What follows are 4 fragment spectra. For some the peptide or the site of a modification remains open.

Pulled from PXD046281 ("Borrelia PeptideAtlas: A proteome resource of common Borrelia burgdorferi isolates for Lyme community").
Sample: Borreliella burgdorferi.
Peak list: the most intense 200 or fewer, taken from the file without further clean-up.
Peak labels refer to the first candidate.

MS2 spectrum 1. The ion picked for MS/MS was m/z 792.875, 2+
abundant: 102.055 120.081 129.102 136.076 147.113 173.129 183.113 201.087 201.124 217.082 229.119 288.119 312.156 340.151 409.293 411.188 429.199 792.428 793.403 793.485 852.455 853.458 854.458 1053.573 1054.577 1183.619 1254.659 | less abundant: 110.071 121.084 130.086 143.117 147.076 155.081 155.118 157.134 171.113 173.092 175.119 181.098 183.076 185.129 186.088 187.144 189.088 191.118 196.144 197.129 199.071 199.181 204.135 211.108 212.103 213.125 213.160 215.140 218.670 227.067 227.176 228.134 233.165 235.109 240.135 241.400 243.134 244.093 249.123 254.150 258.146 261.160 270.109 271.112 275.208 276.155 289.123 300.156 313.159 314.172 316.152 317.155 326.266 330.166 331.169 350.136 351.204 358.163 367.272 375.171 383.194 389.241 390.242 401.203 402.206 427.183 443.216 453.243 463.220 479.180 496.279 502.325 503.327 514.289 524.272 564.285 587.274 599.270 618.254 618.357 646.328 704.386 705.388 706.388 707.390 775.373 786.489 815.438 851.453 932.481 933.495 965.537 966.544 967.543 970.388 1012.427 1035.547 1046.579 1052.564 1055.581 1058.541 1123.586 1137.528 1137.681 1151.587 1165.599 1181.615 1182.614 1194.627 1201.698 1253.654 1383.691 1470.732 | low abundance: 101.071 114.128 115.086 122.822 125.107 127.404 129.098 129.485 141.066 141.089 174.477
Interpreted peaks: -
Top hit: no peptide assigned

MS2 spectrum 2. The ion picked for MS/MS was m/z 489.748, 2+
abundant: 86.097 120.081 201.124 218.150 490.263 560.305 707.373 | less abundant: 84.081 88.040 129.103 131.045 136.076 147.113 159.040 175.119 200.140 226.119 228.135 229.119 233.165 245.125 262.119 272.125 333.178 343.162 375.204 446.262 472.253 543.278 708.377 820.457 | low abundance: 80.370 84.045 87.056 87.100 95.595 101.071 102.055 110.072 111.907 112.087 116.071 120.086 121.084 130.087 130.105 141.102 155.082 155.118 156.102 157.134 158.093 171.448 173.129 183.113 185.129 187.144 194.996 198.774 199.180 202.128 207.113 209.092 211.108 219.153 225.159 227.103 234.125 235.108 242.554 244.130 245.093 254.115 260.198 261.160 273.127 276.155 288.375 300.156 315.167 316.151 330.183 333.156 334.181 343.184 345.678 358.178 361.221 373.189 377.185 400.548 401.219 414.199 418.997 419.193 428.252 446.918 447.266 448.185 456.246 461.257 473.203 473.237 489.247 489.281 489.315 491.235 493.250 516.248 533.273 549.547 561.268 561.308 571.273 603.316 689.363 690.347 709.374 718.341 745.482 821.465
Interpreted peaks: [(147.11, "y1 +K"), (218.15, "y2 +A"), (333.18, "y3 +D"), (446.26, "y4 +L"), (560.31, "y5 +N"), (707.37, "y6 +F"), (820.46, "y7 +I"), (129.10, "y1-H2O"), (130.09, "y1-NH3"), (200.14, "y2-H2O"), (201.12, "y2-NH3"), (315.17, "y3-H2O"), (316.15, "y3-NH3"), (428.25, "y4-H2O"), (543.28, "y5-NH3"), (689.36, "y6-H2O"), (690.35, "y6-NH3"), (345.68, "y6-NH3 2+"), (489.25, "precursor 2+"), (228.14, "NL internal"), (229.12, "LD internal"), (233.17, "IF-CO internal"), (234.13, "FN-CO internal"), (261.16, "IF internal"), (262.12, "FN internal"), (300.16, "LDA internal"), (343.16, "NLD internal"), (375.20, "IFN internal"), (414.20, "NLDA internal"), (84.08, "imm K-NH3"), (86.10, "imm L/I"), (87.06, "imm N"), (88.04, "imm D"), (120.08, "imm F"), (87.10, "imm L/I 13C"), (121.08, "imm F 13C"), (130.11, "y1-H2O 13C"), (202.13, "y2-NH3 13C"), (219.15, "y2 13C"), (334.18, "y3 13C"), (447.27, "y4 13C"), (561.31, "y5 13C"), (708.38, "y6 13C"), (709.37, "y6 13C2"), (821.47, "y7 13C")]
Top hit: [+42.0106]-DIFNLDAK isolated at M+1
Probability: 90%
Theoretical neutral mass: 976.4866 Da
Bonds covered: 7 of 7
Residues the ladder does not order: none

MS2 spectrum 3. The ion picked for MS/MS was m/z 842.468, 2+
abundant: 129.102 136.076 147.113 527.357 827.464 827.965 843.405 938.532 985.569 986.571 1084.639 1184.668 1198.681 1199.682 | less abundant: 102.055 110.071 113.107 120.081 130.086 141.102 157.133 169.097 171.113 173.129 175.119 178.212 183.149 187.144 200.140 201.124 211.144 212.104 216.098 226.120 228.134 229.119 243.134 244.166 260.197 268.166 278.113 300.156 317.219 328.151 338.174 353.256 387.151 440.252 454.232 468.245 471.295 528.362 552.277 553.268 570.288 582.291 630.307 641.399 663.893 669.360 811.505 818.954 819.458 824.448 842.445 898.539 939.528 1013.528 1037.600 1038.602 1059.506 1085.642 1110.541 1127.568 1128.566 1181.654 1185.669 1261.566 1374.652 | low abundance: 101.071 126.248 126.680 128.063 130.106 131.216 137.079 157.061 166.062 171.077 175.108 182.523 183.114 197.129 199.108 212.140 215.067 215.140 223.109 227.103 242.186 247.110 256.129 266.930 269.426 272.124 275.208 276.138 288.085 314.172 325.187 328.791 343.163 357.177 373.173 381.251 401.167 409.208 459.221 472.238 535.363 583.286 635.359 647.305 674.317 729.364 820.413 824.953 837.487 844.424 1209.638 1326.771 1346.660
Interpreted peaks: -
Top hit: unidentified

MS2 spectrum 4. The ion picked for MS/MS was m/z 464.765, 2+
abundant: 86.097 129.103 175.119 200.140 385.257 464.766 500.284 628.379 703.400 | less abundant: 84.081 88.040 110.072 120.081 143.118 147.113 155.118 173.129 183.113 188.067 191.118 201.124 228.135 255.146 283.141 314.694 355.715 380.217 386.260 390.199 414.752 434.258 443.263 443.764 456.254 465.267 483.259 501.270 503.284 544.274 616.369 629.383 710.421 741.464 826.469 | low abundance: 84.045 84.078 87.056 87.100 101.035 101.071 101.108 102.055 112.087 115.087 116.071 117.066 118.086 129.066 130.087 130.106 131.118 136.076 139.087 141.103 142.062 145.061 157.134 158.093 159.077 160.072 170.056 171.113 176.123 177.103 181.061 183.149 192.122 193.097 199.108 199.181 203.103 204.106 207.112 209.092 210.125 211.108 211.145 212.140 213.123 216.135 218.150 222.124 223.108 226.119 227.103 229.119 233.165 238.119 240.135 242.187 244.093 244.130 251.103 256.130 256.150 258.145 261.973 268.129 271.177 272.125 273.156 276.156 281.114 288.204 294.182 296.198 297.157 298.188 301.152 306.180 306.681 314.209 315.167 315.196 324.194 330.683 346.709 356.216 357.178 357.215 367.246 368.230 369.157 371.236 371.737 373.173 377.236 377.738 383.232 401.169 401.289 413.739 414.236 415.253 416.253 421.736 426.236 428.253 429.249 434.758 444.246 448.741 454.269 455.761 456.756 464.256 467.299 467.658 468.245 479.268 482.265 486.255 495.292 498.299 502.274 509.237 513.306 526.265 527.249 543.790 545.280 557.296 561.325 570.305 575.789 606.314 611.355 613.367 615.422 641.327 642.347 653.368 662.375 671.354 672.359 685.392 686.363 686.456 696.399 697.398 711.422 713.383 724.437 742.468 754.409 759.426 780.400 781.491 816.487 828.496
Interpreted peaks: [(175.12, "y1 +R"), (288.20, "y2 +L"), (385.26, "y3 +P"), (500.28, "y4 +D"), (628.38, "y5 +K"), (314.69, "y5 2+"), (741.46, "y6 +I"), (371.24, "y6 2+"), (828.50, "y7 +S"), (414.75, "y7 2+"), (428.25, "b4"), (158.09, "y1-NH3"), (271.18, "y2-NH3"), (367.25, "y3-H2O"), (368.23, "y3-NH3"), (483.26, "y4-NH3"), (611.36, "y5-NH3"), (306.18, "y5-NH3 2+"), (724.44, "y6-NH3"), (159.08, "a2"), (357.22, "IKD internal"), (444.25, "SIKD internal"), (454.27, "IKDP internal"), (84.08, "imm K-NH3"), (86.10, "imm L/I"), (88.04, "imm D"), (101.11, "imm K"), (112.09, "imm R-NH3"), (87.10, "imm L/I 13C"), (176.12, "y1 13C"), (306.68, "y5-NH3 2+ 13C"), (315.20, "y5 2+ 13C"), (371.74, "y6 2+ 13C"), (386.26, "y3 13C"), (415.25, "y7 2+ 13C"), (629.38, "y5 13C"), (742.47, "y6 13C")]
Top hit: [+42.0106]-GSIKDPLR isolated at M+1
Probability: 90%
Theoretical neutral mass: 926.5185 Da
Bonds covered: 7 of 7
Residues the ladder does not order: none